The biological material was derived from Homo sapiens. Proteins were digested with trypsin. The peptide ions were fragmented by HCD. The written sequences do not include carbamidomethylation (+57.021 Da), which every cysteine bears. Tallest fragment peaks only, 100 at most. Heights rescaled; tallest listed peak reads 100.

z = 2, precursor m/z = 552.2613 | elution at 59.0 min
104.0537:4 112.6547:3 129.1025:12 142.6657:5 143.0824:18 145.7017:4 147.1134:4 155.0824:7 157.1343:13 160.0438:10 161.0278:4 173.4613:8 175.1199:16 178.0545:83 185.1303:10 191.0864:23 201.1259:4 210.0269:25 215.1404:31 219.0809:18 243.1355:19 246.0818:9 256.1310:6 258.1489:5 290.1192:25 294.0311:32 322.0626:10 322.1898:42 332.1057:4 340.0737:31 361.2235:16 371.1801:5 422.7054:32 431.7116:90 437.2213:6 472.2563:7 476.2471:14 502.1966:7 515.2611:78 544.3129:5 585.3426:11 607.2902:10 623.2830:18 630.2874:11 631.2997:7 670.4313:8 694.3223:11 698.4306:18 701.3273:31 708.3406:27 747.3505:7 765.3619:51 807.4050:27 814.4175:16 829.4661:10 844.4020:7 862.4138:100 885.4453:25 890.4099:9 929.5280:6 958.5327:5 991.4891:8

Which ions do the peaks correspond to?
175.1199 = y1 +R, 515.2611 = y4 +PEN, 630.2874 = y5 +D, 701.3273 = y6 +A, 814.4175 = y7 +L, 885.4453 = y8 +A, 219.0809 = b2 +SM, 290.1192 = b3 +A, 191.0864 = a2, 104.0537 = immonium M

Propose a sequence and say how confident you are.
SMALADPENR
Reliability: 99%

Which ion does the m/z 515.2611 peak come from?
The signal at m/z 515.2611 is annotated y4: the last 4 residues (PENR), charge 1+.